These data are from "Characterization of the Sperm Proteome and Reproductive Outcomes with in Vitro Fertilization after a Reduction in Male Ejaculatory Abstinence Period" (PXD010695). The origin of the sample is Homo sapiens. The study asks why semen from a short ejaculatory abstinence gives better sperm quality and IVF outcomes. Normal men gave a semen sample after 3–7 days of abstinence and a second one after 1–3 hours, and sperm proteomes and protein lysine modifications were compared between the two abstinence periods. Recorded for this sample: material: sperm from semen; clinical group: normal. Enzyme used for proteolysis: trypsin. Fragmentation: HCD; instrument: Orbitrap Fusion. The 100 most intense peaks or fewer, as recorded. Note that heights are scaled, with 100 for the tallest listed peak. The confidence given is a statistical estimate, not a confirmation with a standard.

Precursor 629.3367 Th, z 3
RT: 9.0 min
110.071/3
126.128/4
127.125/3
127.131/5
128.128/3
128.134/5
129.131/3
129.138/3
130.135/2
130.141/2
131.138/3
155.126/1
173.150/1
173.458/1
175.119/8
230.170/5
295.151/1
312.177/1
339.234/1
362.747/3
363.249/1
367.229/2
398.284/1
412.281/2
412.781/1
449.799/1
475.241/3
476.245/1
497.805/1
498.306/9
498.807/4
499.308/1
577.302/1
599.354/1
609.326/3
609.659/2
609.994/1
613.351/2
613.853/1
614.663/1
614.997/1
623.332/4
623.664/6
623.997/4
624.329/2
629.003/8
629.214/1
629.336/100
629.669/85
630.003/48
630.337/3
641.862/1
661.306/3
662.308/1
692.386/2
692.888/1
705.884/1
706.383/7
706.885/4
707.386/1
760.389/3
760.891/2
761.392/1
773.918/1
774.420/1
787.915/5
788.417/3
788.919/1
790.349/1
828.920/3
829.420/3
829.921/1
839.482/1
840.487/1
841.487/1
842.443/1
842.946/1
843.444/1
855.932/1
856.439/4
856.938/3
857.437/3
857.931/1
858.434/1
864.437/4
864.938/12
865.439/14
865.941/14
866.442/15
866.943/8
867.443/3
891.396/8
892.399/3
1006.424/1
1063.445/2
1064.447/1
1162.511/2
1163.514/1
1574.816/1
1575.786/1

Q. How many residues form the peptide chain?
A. 12 residues in total.

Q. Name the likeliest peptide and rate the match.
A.
#1 [TMT6plex]-HK[TMT6plex]VGDTEGEYHR | 99%

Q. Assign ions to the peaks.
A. y1+ (175.12); y2+ (312.18); y3+ (475.24); y5+ (661.31); y6+ (790.35); y7+ (891.40); y8+ (1006.42); y9+ (1063.45); y10+ (1162.51); y11++ (760.39); b1+ (367.23); b2++ (362.75); b3++ (412.28); b5++ (498.31); b7++ (613.35); b8++ (641.86); b9++ (706.38); b10+ (1574.82); b10++ (787.92); b11++ (856.44); y2-NH3+ (295.15); a1+ (339.23); parent-H2O+++ (623.33); parent-NH3+++ (623.66); parent+++ (629.34); imm H (110.07); cleaved tag (230.17); reporter (126.13); reporter (127.13); reporter (127.13); reporter (128.13); reporter (128.13); reporter (129.13); reporter (129.14); reporter (130.14); reporter (130.14); reporter (131.14); b2++ isotope (363.25); b3++ isotope (412.78); y3+ isotope (476.25); b5++ isotope (498.81); b5++ 2nd isotope (499.31); b7++ isotope (613.85); parent-NH3+++ isotope (624.00); parent-NH3+++ 2nd isotope (624.33); parent+++ isotope (629.67); parent+++ 2nd isotope (630.00); parent+++ 3rd isotope (630.34); y5+ isotope (662.31); b9++ isotope (706.89); b9++ 2nd isotope (707.39); y11++ isotope (760.89); y11++ 2nd isotope (761.39); b10++ isotope (788.42); b10++ 2nd isotope (788.92); b11++ isotope (856.94); b11++ 2nd isotope (857.44); y7+ isotope (892.40); y9+ isotope (1064.45); y10+ isotope (1163.51)

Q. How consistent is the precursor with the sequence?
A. The theoretical m/z is 629.3355, which gives an error of +1.8 ppm.